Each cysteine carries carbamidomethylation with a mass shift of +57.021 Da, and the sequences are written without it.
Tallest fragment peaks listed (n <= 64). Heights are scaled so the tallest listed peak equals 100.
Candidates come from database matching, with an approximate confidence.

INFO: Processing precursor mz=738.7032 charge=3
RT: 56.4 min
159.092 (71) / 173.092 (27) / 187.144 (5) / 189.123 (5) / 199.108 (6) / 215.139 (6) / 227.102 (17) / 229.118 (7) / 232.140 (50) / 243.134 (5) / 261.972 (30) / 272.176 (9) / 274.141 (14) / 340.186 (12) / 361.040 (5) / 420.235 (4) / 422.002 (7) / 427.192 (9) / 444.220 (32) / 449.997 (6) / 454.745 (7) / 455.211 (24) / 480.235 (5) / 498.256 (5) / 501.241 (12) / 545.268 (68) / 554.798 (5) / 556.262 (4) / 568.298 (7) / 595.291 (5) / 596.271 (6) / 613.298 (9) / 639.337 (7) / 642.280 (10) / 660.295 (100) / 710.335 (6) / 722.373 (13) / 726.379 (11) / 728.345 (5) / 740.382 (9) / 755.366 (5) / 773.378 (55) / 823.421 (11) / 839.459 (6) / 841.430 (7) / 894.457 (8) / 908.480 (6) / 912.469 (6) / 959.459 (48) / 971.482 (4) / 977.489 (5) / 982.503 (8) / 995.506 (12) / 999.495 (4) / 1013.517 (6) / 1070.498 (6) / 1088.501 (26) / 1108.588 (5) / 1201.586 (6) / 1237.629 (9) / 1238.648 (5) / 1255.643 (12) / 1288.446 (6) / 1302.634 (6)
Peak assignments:
W immonium: 159.092
b2: 173.092
internal TL-CO: 187.144
internal TP: 199.108
internal TL: 215.139
internal PE: 227.102
internal ID: 229.118
y2: 232.140
internal EI: 243.134
b3: 274.141
internal PEI: 340.186
y4-NH3: 427.192
y4: 444.220
internal PEID: 455.211
y8 2+: 480.235
y5: 545.268
internal PEIDL: 568.298
internal PEIDLA: 639.337
y6-H2O: 642.280
y6: 660.295
b7-H2O: 710.335
b7: 728.345
y7-H2O: 755.366
y7: 773.378
b8-H2O: 823.421
b8: 841.430
b9-H2O: 894.457
b9: 912.469
y8: 959.459
b10-H2O: 995.506
b10: 1013.517
y9-H2O: 1070.498
y9: 1088.501
b11-H2O: 1108.588
y10: 1201.586
b12-H2O: 1237.629
b12: 1255.643
y11: 1302.634
Possible identities: {"TATPEIDLATLEWIDTPDGR": "very high"}
PTMs: none
Molecular formula: C97H152N24O35
Precursor mass error: +1.2 ppm
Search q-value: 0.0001
Observed mass: 2213.088 Da

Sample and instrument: Sample details: method: data-dependent acquisition. Proteins were cut into peptides with trypsin. Fragmentation | HCD.